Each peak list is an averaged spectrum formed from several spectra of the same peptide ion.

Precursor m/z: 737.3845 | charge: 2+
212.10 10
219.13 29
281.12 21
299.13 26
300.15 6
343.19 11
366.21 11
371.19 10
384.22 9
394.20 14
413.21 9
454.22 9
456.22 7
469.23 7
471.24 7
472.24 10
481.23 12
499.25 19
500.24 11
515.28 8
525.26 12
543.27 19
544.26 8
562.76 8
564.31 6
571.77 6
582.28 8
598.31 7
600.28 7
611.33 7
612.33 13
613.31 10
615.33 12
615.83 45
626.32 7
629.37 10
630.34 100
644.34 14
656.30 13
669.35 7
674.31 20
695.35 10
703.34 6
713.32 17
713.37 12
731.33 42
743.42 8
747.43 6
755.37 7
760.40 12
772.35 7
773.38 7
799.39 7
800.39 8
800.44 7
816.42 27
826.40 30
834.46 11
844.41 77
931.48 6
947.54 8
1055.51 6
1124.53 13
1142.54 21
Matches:
#1 AEGLTAMGIPNSISI, 0.99
Modified residues: none | Formula: C63H108N16O22S | Backbone bonds with an ion: 9 of 14 | Stretches of unproven order: A1-L4, P10-N11, S14-I15
Fragment matches:
212.10  internal PN
219.13  y2
281.12  internal PNS-H2O
299.13  internal PNS
300.15  internal EGL
343.19  a4
371.19  b4
454.22  b5-H2O
472.24  b5
499.25  internal PNSIS
500.24  internal PNSIS iso1
515.28  y5-H2O
525.26  b6-H2O
543.27  b6
612.33  y6-H2O
613.31  y6-NH3
630.34  y6
656.30  b7-H2O
674.31  b7
703.34  a8
713.32  b8-H2O
731.33  b8
743.42  y7
800.44  y8
816.42  a9
826.40  b9-H2O
844.41  b9
931.48  y9
1055.51  b11
1124.53  b12-H2O
1142.54  b12

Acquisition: Taxonomy: Zea mays. Dissociation method: CID.